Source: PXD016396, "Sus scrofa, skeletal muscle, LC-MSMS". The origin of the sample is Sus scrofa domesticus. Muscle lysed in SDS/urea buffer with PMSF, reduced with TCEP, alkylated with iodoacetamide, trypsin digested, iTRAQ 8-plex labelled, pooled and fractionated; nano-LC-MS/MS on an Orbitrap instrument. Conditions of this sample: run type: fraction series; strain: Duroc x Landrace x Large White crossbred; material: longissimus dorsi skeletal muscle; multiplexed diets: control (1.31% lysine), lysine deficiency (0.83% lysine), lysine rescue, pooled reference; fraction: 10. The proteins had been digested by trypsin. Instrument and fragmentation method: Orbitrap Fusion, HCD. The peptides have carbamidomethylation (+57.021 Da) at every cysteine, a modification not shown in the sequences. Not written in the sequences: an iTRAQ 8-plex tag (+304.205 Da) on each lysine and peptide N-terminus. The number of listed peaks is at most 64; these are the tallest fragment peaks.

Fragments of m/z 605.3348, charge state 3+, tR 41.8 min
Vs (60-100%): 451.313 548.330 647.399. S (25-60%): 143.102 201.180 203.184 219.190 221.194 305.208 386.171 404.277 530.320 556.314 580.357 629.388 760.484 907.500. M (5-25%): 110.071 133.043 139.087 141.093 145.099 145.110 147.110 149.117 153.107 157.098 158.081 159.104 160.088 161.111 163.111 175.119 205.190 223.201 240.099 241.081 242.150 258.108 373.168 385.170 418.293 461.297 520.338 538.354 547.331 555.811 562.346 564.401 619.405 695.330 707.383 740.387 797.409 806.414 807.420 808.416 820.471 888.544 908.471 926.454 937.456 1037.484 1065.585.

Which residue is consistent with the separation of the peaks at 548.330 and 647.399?
The spacing comes out at 99.069. That corresponds to valine (V), residue mass 99.068.

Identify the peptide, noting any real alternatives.
VGSVLQEGCEK [99%]

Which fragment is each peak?
- 133.043: immonium C(cam)
- 242.150: int. LQ
- 258.108: int. QE
- 404.277: b1
- 451.313: y1
- 461.297: b2
- 520.338: a3
- 530.320: b3-H2O
- 548.330: b3
- 562.346: y2-H2O
- 580.357: y2
- 619.405: a4
- 629.388: b4-H2O
- 647.399: b4
- 740.387: y3
- 760.484: b5
- 797.409: y4
- 888.544: b6
- 907.500: precursor^2
- 926.454: y5
- 1037.484: y6-NH3